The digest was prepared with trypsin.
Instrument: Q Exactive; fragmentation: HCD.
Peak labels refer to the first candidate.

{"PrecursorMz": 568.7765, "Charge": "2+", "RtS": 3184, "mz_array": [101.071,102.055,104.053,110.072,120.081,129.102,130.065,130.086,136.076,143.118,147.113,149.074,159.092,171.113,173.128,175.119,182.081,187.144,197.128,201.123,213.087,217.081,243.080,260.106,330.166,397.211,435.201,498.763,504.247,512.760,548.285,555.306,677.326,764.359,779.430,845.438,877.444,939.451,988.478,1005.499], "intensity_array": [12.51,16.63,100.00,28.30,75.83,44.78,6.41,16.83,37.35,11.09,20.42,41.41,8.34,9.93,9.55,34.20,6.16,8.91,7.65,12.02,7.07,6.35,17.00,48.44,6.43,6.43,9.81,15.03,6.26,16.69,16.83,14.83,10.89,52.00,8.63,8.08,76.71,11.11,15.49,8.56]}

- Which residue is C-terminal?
  It is arginine (R).

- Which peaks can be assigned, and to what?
  101.07	immonium Q
102.06	immonium E
104.05	immonium M
173.13	internal LS-CO
175.12	y1
201.12	internal LS
217.08	internal SE
243.08	b2-NH3
260.11	b2
330.17	y5-H2O 2+
435.20	y3
548.29	y4
677.33	y5
764.36	y6
877.44	y7
988.48	y8-NH3
1005.50	y8

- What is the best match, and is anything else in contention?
  * MQLSEIMER: 0.99

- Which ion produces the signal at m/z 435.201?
  The peak at m/z 435.201 is y3: the last 3 residues (MER), charge 1+.

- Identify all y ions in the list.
  y1, y3, y4, y5, y6, y7 and y8.